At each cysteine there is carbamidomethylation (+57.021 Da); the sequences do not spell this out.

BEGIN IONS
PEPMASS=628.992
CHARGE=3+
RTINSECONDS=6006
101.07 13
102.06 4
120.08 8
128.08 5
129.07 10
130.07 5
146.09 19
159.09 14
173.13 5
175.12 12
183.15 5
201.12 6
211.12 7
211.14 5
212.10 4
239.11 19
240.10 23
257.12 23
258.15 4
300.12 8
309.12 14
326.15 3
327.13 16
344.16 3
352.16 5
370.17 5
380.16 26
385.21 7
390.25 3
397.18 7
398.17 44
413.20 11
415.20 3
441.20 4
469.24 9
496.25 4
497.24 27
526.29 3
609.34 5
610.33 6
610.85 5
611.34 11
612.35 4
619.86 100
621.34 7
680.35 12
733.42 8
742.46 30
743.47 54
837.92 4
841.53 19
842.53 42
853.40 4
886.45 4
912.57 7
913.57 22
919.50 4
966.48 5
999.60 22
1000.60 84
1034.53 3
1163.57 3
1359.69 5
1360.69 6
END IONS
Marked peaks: imm E at 102.06, imm W at 159.09, y(1) at 175.12, a(2) at 183.15, b(2) at 211.14, a(4) at 385.21, y(3) at 390.25, b(4) at 413.20, b(5) at 526.29, y(11)(2+) at 680.35, y(6) at 733.42, y(14)(2+) at 837.92, y(15)(2+) at 886.45, y(7) at 919.50, b(9) at 966.48, y(8) at 1034.53, y(9) at 1163.57, y(11) at 1359.69, y(11) M+1 at 1360.69
Sequence: IPSDIPVEDWITESKR
Probability: 0.90
Calculated monoisotopic mass: 1883.9629 Da
Explained intensity: 14%
Neutral mass: 1883.954 Da
Likely also present: QQSAVIPLLMR, charge 2, m/z 628.36; its peaks: b(2) at 257.12, b(3) at 344.16, y(6) at 742.46, y(7) at 841.53, y(8) at 912.57, y(9) at 999.60

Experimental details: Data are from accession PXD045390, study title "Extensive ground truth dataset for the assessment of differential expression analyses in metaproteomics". The digest was prepared with trypsin. The measurements used Orbitrap Exploris 480 as the mass spectrometer and HCD for fragmentation.